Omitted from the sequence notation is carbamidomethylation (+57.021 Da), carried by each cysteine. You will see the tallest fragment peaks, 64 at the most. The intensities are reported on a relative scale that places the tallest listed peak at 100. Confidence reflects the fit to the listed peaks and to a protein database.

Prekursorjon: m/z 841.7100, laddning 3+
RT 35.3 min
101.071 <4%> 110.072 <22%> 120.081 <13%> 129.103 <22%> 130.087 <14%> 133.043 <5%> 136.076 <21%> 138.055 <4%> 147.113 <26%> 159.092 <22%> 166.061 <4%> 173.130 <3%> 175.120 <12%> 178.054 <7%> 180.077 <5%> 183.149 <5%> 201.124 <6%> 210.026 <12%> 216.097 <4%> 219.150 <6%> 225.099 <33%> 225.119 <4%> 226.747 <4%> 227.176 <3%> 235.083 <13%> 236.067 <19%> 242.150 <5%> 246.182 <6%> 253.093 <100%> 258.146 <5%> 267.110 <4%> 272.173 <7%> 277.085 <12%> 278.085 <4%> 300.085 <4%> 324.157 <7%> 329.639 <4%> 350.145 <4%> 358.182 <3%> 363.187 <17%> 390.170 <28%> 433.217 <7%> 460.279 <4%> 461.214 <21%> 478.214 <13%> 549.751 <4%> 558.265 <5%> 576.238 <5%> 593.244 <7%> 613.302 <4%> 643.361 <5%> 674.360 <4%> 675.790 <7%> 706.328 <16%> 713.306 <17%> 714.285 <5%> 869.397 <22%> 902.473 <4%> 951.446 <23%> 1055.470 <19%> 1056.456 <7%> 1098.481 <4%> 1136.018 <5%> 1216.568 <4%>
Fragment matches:
147.113 y1 +K
363.187 y3 +SE
478.214 y4 +D
593.244 y5 +D
706.328 y6 +I
869.397 y7 +Y
1055.470 y8 +W
253.093 b2 +DH
350.145 b3 +P
576.238 b5 +PE
713.306 b6 +H
129.103 y1-H2O
130.087 y1-NH3
258.146 y2-H2O
235.083 b2-H2O
675.790 b12-H2O++
225.099 a2
242.150 int(IQ)
267.110 int(EH)
324.157 int(PPE)
461.214 int(HPPE)
558.265 int(PPEHP)
101.071 imm. Q
110.072 imm. H
136.076 imm. Y
159.092 imm. W
Candidate: DHPPEHPIQDDSVWYIDDSEK isolated at M+1
Certainty: 0.90
PTMs: none
Bond coverage: 11 of 20
Protein: Ankyrin repeat and EF-hand domain-containing protein 1 (ANKEF1, Q9NU02)
Residues: 471-491
Residues the ladder does not order: D1-H2, P4-E5, P7-V13, S19-E20

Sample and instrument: Taxonomy: Homo sapiens. The sample: material: ejaculated spermatozoa. Peptides were generated by digestion with trypsin. Frag. method: HCD.